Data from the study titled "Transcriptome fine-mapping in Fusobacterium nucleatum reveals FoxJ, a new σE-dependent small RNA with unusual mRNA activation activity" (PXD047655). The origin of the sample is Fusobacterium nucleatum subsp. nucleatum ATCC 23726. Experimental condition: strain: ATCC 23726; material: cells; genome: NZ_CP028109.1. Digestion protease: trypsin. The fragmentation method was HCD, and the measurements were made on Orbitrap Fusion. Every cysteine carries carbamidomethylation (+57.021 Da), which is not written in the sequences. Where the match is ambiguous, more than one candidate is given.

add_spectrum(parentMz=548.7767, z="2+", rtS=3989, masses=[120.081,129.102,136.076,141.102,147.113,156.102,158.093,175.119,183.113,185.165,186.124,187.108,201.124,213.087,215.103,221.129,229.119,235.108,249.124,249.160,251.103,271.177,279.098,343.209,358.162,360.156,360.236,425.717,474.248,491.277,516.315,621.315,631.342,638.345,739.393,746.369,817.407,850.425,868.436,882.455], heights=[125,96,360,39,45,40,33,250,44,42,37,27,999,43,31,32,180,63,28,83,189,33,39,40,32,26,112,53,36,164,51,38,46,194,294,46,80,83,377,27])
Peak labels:
a2	201.124
y7	868.436
y6	739.393
y1	175.119
y5	638.345
b2	229.119
y4	491.277
imm. F	120.081
y3	360.236
y7-H2O	850.425
y7-H2O++	425.717
y3-NH3	343.209
y5-NH3	621.315
internal GK	186.124
y4-NH3	474.248
y1-NH3	158.093
internal TF-CO	221.129
b3	358.162
internal TF	249.124
Top hit: DIETFMGKR
Certainty: 0.99
Modifications: none | Error: +0.5 ppm | Share of listed intensity explained: 68% | Source protein: Ribosomal RNA small subunit methyltransferase I (rsmI, D5RD52) | Position in protein: 169-177 | Protein's organism: Fusobacterium nucleatum | Measured neutral mass: 1095.539 Da | Order taken from the database: D1-I2, G7-K8